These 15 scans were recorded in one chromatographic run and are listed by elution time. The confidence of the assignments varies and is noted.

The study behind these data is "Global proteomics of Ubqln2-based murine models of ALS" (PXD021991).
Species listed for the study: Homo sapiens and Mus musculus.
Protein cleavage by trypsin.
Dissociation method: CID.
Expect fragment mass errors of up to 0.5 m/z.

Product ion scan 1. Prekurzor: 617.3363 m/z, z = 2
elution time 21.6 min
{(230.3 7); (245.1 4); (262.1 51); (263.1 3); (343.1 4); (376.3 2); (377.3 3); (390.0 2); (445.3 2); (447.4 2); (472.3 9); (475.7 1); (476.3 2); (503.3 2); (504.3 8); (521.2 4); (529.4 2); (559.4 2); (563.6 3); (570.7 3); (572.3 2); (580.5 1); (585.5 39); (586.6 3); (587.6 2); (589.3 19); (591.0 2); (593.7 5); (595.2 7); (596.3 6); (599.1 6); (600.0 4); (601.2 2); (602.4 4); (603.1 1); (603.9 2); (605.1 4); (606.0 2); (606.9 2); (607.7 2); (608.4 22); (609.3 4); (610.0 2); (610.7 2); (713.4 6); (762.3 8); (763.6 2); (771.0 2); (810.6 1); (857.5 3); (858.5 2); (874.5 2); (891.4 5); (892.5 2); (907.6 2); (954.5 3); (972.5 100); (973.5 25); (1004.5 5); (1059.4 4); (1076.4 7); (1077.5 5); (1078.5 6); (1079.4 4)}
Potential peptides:
* [TMT6plex]-LELQGSN[Deamidated]SR: 99%
Calculated mass: 1232.6564 Da
Protein's organism: Mus musculus
Precursor neutral mass: 1232.658 Da
Identified fragments: 262.1 is y2; 377.3 is y3; 521.2 is y5; 762.3 is y7; 891.4 is y8; 472.3 is b2; 585.5 is b3; 713.4 is b4; 857.5 is b6; 972.5 is b7; 245.1 is y2-NH3; 954.5 is b7-H2O; 608.4 is p-H2O(2+); 586.6 is b3 M+1; 858.5 is b6 M+1; 892.5 is y8 M+1; 973.5 is b7 M+1

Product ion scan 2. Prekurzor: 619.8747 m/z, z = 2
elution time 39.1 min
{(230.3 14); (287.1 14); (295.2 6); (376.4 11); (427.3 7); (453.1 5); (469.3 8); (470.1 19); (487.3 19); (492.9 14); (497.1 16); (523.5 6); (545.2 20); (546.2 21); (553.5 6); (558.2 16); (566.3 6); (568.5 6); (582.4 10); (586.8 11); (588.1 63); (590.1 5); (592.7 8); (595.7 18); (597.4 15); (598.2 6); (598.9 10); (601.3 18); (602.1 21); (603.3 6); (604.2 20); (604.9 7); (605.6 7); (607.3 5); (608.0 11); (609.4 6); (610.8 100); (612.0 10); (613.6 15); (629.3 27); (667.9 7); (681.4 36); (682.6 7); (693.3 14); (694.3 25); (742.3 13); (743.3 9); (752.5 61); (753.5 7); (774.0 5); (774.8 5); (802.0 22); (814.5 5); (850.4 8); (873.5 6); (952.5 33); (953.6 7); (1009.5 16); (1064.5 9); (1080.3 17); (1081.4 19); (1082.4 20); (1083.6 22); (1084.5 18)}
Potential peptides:
* [TMT6plex]-GPLLAAPGSAR: 99%
Calculated mass: 1237.7346 Da
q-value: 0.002
Protein's organism: Mus musculus
Precursor neutral mass: 1237.735 Da
Specificity: one end was not made by the enzyme
Identified fragments: 487.3 is y5; 558.2 is y6; 629.3 is y7; 742.3 is y8; 952.5 is y10; 287.1 is b1; 681.4 is b5; 752.5 is b6; 1064.5 is b10; 469.3 is a3; 582.4 is a4; 610.8 is p-H2O(2+); 682.6 is b5 M+1; 753.5 is b6 M+1; 953.6 is y10 M+1

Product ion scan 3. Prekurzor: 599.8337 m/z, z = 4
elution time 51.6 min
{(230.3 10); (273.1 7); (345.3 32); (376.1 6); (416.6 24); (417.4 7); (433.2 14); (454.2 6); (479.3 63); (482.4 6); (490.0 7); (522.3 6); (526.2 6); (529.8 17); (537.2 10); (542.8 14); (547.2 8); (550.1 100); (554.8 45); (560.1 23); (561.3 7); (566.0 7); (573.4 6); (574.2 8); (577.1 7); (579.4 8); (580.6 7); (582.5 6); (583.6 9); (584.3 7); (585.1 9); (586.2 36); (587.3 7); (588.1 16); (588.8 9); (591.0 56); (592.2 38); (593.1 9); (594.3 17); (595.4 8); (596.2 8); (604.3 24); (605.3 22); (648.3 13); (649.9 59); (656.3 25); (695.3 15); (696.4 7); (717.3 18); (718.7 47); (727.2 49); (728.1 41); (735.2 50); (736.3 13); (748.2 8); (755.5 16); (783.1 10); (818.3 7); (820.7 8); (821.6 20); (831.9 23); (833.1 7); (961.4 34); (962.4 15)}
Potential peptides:
* [TMT6plex]-AFLSSPEHVNRPIN[Deamidated]GNGK[TMT6plex]: 45%
* [TMT6plex]-AFLSSPEHVN[Deamidated]RPINGNGK[TMT6plex]: 30%
* [TMT6plex]-AFLSSPEHVNRPINGN[Deamidated]GK[TMT6plex]: 15%
Precursor neutral mass: 2395.306 Da
Identified fragments (best match): 376.1 is y1; 433.2 is y2; 547.2 is y3; 604.3 is y4; 649.9 is y10(2+); 718.7 is y11(2+); 479.3 is y11(3+); 831.9 is y13(2+); 554.8 is y13(3+); 648.3 is b4; 735.2 is b5; 961.4 is b7; 550.1 is b8(2+); 656.3 is b10(2+); 560.1 is b13(3+); 586.2 is y4-H2O; 717.3 is b5-H2O; 273.1 is a1; 783.1 is b12(2+) or y12(2+); 736.3 is b5 M+1; 962.4 is b7 M+1

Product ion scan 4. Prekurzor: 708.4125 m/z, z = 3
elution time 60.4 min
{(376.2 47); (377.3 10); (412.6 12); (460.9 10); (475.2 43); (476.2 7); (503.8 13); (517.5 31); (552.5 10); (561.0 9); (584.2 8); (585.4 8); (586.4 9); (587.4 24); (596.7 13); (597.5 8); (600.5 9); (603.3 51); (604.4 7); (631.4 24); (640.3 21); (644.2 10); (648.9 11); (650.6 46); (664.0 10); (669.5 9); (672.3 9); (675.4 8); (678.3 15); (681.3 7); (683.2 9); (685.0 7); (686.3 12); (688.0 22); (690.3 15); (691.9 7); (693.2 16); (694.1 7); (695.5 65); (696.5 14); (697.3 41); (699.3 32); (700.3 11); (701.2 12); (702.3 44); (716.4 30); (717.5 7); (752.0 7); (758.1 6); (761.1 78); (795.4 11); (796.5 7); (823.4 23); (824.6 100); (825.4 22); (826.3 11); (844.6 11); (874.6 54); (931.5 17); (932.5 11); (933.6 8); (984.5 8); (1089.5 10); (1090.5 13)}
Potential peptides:
* [TMT6plex]-LQ[Deamidated]QSHPLSASQIQVK[TMT6plex]: 35%
* [TMT6plex]-LQQ[Deamidated]SHPLSASQIQVK[TMT6plex]: 30%
Precursor neutral mass: 2122.216 Da
Identified fragments (best match): 376.2 is y1; 475.2 is y2; 603.3 is y3; 716.4 is y4; 844.6 is y5; 931.5 is y6; 1089.5 is y8; 650.6 is y10(2+); 412.6 is b5(2+); 517.5 is b7(2+); 596.7 is b9(2+); 640.3 is b10(2+); 761.1 is b12(2+); 824.6 is b13(2+); 874.6 is b14(2+); 984.5 is y7-H2O; 631.4 is b10-H2O(2+); 695.5 is b11-H2O(2+); 752.0 is b12-H2O(2+); 702.3 is p-H2O(3+); 377.3 is y1 M+1; 476.2 is y2 M+1; 604.4 is y3 M+1; 717.5 is y4 M+1; 932.5 is y6 M+1

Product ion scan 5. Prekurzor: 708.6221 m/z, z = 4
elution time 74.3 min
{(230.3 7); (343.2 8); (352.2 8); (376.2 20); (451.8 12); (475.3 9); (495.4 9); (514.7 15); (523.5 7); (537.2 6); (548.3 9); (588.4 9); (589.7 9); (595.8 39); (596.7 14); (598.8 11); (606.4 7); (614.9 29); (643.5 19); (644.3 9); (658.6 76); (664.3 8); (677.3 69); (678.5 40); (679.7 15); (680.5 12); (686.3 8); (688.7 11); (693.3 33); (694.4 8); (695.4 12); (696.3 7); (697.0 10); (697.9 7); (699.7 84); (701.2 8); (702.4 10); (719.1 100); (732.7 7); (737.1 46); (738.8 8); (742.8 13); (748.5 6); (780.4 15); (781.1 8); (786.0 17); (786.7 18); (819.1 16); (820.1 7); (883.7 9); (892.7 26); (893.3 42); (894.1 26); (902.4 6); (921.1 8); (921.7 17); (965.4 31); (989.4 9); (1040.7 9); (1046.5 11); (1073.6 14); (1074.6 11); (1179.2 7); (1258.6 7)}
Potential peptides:
* [TMT6plex]-QTFAPQSGPQSSSDILEHTDVK[TMT6plex] selected as M+1: 98%
Calculated mass: 2829.4550 Da
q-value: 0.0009
Protein's organism: Mus musculus
Precursor neutral mass: 2830.459 Da (M+1 peak)
Identified fragments: 376.2 is y1; 475.3 is y2; 693.3 is y10(2+); 737.1 is y11(2+); 780.4 is y12(2+); 893.3 is y14(2+); 595.8 is y14(3+); 921.7 is y15(2+); 614.9 is y15(3+); 965.4 is y16(2+); 719.1 is y18(3+); 742.8 is y19(3+); 230.3 is b2(2+); 606.4 is b3; 677.3 is b4; 902.4 is b6; 989.4 is b7; 1046.5 is b8; 588.4 is b3-H2O

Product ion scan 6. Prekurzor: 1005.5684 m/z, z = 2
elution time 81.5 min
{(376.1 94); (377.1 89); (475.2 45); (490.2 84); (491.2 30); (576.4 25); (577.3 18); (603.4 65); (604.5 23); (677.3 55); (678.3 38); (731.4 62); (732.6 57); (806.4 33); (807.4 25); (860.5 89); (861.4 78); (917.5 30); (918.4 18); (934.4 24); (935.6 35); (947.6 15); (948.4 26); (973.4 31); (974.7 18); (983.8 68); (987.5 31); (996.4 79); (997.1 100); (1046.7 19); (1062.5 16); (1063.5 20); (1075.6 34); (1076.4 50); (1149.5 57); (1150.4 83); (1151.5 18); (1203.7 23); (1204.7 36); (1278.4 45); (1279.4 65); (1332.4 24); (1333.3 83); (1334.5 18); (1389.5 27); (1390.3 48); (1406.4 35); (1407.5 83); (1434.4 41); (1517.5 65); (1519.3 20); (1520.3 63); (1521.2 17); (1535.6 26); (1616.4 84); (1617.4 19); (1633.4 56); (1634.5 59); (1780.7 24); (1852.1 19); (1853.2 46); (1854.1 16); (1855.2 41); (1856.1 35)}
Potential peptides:
* [TMT6plex]-FLLQESQQETTVK[TMT6plex] selected as M+1: 45%
* [TMT6plex]-FLLQESQQ[Deamidated]ETTVK[TMT6plex]: 30%
* [TMT6plex]-FLLQESQ[Deamidated]QETTVK[TMT6plex]: 5%
Precursor neutral mass: 2009.122 Da (M+1 peak)
Identified fragments (best match): 376.1 is y1; 475.2 is y2; 576.4 is y3; 677.3 is y4; 806.4 is y5; 934.4 is y6; 1062.5 is y7; 1149.5 is y8; 1278.4 is y9; 1406.4 is y10; 490.2 is b2; 603.4 is b3; 731.4 is b4; 860.5 is b5; 947.6 is b6; 1075.6 is b7; 1203.7 is b8; 1332.4 is b9; 917.5 is y6-NH3; 1389.5 is y10-NH3; 491.2 is b2 M+1; 604.5 is b3 M+1; 918.4 is y6-NH3 M+1

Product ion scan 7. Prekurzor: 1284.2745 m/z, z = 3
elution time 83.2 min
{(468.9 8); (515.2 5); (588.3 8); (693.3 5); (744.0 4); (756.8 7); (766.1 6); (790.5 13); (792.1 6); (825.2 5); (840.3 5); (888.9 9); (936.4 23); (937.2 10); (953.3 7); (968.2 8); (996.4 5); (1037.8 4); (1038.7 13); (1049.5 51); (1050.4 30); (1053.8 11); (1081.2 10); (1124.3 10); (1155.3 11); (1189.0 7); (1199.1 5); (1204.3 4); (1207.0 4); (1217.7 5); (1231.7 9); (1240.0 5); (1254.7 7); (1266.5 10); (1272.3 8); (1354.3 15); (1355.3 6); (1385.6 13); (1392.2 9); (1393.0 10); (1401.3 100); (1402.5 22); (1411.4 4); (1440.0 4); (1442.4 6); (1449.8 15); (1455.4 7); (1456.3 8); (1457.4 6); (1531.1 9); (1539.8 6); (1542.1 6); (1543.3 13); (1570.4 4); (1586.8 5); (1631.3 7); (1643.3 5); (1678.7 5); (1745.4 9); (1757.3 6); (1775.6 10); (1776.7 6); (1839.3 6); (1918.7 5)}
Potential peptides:
* [TMT6plex]-HQVVQDLPPAN[Deamidated]TFVGTGDTTSTGSEQYSDYSYR: 60%
* [TMT6plex]-HQVVQ[Deamidated]DLPPANTFVGTGDTTSTGSEQYSDYSYR: 15%
* [TMT6plex]-HQ[Deamidated]VVQDLPPANTFVGTGDTTSTGSEQYSDYSYR: 5%
Precursor neutral mass: 3849.802 Da
Identified fragments (best match): 588.3 is y4; 790.5 is y6; 953.3 is y7; 1081.2 is y8; 1354.3 is y11; 1455.4 is y12; 1037.8 is y19(2+); 1401.3 is y26(2+); 1678.7 is y31(2+); 693.3 is b4; 936.4 is b6; 468.9 is b6(2+); 1049.5 is b7; 766.1 is b12(2+); 888.9 is b14(2+); 968.2 is b16(2+); 996.4 is b17(2+); 1053.8 is b18(2+); 1155.3 is b20(2+); 1385.6 is b25(2+); 1449.8 is b26(2+); 1531.1 is b27(2+); 1757.3 is b31(2+); 1240.0 is b22-H2O(2+); 1393.0 is y26-NH3(2+) or y26-H2O(2+); 1050.4 is b7 M+1; 1355.3 is y11 M+1; 1456.3 is y12 M+1

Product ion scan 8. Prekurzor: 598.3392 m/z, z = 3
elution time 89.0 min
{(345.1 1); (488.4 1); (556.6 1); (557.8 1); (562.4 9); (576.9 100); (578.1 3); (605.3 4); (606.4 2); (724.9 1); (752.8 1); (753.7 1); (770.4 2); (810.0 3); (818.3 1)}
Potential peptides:
* [TMT6plex]-DM[Oxidation]IITRPDIGFLR selected as M+1: 40%
Precursor neutral mass: 1791.996 Da (M+1 peak)
Identified fragments: none made

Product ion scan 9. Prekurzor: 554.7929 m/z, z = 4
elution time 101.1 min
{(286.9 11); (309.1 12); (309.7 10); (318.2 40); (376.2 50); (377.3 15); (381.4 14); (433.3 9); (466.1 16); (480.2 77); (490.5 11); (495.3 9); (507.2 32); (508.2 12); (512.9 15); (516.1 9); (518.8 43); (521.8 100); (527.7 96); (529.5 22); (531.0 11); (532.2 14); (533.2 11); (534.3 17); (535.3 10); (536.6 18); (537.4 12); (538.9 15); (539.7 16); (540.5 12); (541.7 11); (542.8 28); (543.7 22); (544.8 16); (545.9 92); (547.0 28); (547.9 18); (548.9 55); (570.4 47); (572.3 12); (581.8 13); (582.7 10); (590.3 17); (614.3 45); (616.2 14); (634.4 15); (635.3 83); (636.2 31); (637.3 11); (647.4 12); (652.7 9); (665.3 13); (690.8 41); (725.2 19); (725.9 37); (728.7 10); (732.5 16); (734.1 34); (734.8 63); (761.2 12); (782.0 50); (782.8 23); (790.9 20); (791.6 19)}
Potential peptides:
* [TMT6plex]-IFTVAQM[Oxidation]DDNSIQMK[TMT6plex] selected as M+1: 70%
Precursor neutral mass: 2215.142 Da (M+1 peak)
Identified fragments: 376.2 is y1; 507.2 is y2; 635.3 is y3; 590.3 is y8(2+); 518.8 is b7(2+); 690.8 is b10(2+); 734.8 is b11(2+); 790.9 is b12(2+); 782.0 is b12-H2O(2+); 377.3 is y1 M+1; 508.2 is y2 M+1; 636.2 is y3 M+1

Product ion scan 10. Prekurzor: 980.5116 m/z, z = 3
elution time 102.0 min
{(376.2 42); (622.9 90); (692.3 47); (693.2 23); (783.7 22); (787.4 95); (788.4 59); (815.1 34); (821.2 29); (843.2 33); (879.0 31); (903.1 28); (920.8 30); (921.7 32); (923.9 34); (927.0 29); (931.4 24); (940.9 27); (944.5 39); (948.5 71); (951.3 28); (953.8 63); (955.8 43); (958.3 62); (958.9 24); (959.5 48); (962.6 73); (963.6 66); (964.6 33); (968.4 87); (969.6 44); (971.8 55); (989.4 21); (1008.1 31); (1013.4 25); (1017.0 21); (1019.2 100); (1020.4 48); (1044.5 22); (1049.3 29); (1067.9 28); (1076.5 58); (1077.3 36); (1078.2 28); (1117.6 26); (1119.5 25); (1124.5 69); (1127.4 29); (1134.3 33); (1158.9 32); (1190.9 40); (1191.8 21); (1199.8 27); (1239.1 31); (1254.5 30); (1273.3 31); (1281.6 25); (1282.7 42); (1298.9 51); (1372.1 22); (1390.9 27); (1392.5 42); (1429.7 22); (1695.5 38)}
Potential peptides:
* [TMT6plex]-LSELDDRADALQAGASQFESSAAK[TMT6plex] selected as M+1: 45%
* [TMT6plex]-LSELDDRADALQ[Deamidated]AGASQFESSAAK[TMT6plex]: 35%
Precursor neutral mass: 2938.513 Da (M+1 peak)
Identified fragments (best match): 376.2 is y1; 692.3 is y5; 821.2 is y6; 968.4 is y7; 1254.5 is y10; 940.9 is y17(2+); 1019.2 is y18(2+); 1076.5 is y19(2+); 1134.3 is y20(2+); 1190.9 is y21(2+); 1298.9 is y23(2+); 787.4 is b5; 622.9 is b9(2+); 843.2 is b14(2+); 921.7 is b16(2+); 1124.5 is b19(2+); 951.3 is y7-NH3; 1067.9 is y19-H2O(2+) or y19-NH3(2+); 693.2 is y5 M+1; 788.4 is b5 M+1

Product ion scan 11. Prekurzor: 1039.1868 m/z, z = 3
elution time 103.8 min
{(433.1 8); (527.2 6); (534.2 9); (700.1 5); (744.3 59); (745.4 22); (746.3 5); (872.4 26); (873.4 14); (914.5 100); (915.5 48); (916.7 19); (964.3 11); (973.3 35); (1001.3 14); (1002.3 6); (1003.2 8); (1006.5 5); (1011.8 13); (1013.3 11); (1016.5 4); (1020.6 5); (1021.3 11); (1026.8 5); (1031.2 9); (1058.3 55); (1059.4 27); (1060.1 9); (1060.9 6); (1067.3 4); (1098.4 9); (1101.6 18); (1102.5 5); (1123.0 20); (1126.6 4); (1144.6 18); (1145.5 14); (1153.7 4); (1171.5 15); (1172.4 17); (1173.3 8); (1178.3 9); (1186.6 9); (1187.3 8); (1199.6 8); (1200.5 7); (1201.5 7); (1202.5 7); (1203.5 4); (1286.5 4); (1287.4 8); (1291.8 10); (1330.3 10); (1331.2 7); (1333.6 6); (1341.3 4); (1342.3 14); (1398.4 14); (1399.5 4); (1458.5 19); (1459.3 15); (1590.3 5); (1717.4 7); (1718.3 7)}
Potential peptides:
* [TMT6plex]-PSLC[Carbamidomethyl]QVPSTSSTDGAGGLLGEQPLTEER: 99%
Calculated mass: 3114.5342 Da
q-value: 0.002
Protein's organism: Mus musculus
Precursor neutral mass: 3114.539 Da
Identified fragments: 433.1 is y3; 534.2 is y4; 744.3 is y6; 872.4 is y7; 1001.3 is y8; 1058.3 is y9; 1171.5 is y10; 700.1 is y13(2+); 1101.6 is y22(2+); 527.2 is b3; 914.5 is b6; 1098.4 is b8; 1199.6 is b9; 1286.5 is b10; 973.3 is b18(2+); 1123.0 is b21(2+); 1186.6 is b22(2+); 1291.8 is b24(2+); 1342.3 is b25(2+); 1020.6 is b19-H2O(2+); 745.4 is y6 M+1; 873.4 is y7 M+1; 1002.3 is y8 M+1; 1059.4 is y9 M+1; 1200.5 is b9 M+1

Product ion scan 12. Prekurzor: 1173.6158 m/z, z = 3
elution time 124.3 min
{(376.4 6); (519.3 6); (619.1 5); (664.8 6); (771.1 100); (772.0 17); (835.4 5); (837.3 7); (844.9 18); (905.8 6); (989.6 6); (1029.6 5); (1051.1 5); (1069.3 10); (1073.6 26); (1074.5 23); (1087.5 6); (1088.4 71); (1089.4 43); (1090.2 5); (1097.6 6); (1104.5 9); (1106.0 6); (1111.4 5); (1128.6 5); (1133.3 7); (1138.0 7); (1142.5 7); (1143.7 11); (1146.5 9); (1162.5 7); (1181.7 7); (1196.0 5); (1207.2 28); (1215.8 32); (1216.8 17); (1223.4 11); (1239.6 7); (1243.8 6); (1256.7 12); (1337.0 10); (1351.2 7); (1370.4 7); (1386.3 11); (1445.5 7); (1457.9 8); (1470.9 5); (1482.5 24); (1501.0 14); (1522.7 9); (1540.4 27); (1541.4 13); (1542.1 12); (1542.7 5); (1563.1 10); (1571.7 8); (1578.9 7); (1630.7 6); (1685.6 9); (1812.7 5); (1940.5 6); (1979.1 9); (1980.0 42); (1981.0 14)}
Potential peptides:
* [TMT6plex]-DSATLEEIPLTQTSDFPPTATPASAQTAAK[TMT6plex] selected as M+1: 80%
Precursor neutral mass: 3517.826 Da (M+1 peak)
Identified fragments: 376.4 is y1; 1073.6 is y9; 1540.4 is y14; 771.1 is y14(2+); 844.9 is y15(2+); 1215.8 is y22(2+); 1337.0 is y24(2+); 1457.9 is y26(2+); 1088.4 is b8; 989.6 is b16(2+); 1223.4 is b21(2+); 1386.3 is b25(2+); 1501.0 is b27(2+); 1571.7 is b29(2+); 1522.7 is y14-H2O; 835.4 is y15-H2O(2+); 1051.1 is y19-H2O(2+); 1563.1 is b29-H2O(2+) or b29-NH3(2+); 1089.4 is b8 M+1; 1541.4 is y14 M+1

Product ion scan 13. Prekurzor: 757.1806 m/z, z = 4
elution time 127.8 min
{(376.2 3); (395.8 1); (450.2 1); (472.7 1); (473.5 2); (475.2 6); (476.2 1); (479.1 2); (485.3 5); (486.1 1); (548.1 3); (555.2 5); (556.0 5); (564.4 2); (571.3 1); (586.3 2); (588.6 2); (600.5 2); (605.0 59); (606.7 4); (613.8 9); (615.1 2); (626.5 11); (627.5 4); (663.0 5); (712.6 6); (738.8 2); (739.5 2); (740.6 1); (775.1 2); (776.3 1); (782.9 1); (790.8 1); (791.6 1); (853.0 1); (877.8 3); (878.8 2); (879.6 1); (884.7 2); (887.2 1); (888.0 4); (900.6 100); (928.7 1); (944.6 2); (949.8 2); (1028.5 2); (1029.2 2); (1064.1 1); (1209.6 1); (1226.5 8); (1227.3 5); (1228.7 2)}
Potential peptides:
* [TMT6plex]-GAAAAAAGQAGTVPPGAPGAPPLPGMAIVK[TMT6plex] selected as M+1: 70%
* [TMT6plex]-GAAAAAAGQ[Deamidated]AGTVPPGAPGAPPLPGMAIVK[TMT6plex]: 5%
Precursor neutral mass: 3024.693 Da (M+1 peak)
Identified fragments (best match): 376.2 is y1; 475.2 is y2; 588.6 is y3; 944.6 is y7; 626.5 is y10(2+); 1028.5 is y20(2+); 1226.5 is b13; 613.8 is b13(2+); 605.0 is b13-H2O(2+); 476.2 is y2 M+1; 1227.3 is b13 M+1

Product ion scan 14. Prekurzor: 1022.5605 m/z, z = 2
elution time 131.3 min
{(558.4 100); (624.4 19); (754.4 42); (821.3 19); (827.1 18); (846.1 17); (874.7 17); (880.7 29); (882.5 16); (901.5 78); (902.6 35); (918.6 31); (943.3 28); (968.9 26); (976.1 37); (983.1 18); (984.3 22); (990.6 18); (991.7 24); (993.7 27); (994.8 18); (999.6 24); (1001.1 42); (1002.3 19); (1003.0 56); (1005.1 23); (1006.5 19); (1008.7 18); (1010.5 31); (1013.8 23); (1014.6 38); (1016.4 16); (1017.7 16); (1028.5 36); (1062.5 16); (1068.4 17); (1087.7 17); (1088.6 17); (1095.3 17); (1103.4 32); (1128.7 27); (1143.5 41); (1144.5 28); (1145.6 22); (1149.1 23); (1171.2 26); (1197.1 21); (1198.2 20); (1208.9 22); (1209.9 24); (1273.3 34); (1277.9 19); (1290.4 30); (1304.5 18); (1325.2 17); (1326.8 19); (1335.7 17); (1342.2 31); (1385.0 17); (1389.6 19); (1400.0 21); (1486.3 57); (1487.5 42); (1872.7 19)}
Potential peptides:
* [TMT6plex]-TLNPVFN[Deamidated]EQFTFK[TMT6plex]: 99%
Calculated mass: 2043.1083 Da
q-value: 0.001
Precursor neutral mass: 2043.106 Da
Identified fragments: 624.4 is y3; 1028.5 is y6; 1143.5 is y7; 1290.4 is y8; 1389.6 is y9; 558.4 is b3; 754.4 is b5; 901.5 is b6; 1016.4 is b7; 999.6 is b7-NH3; 1013.8 is p-H2O(2+); 902.6 is b6 M+1; 1144.5 is y7 M+1

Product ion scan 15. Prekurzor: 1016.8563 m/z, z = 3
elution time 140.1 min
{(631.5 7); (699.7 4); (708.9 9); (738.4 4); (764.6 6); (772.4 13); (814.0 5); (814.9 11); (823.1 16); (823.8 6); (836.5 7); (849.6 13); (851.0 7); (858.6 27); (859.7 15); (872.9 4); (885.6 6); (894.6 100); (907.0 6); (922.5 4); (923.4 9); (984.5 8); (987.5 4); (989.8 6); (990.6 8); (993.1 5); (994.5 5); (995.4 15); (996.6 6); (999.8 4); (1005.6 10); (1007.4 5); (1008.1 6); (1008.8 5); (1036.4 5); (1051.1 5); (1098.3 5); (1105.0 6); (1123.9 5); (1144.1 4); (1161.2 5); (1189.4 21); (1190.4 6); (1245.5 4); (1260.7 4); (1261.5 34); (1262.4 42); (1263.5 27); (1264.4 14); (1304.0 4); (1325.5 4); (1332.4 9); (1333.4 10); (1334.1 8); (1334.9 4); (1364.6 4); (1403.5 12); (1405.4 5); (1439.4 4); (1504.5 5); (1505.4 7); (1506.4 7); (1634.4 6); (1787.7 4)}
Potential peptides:
* [TMT6plex]-RLSLESEGANEGATAAPELSALEEAFR selected as M+1: 70%
* [TMT6plex]-RLSLESEGAN[Deamidated]EGATAAPELSALEEAFR: 5%
Precursor neutral mass: 3047.547 Da (M+1 peak)
Identified fragments (best match): 922.5 is y8; 1261.5 is y11; 1332.4 is y12; 1403.5 is y13; 1504.5 is y14; 708.9 is b11(2+); 772.4 is b13(2+); 823.1 is b14(2+); 858.6 is b15(2+)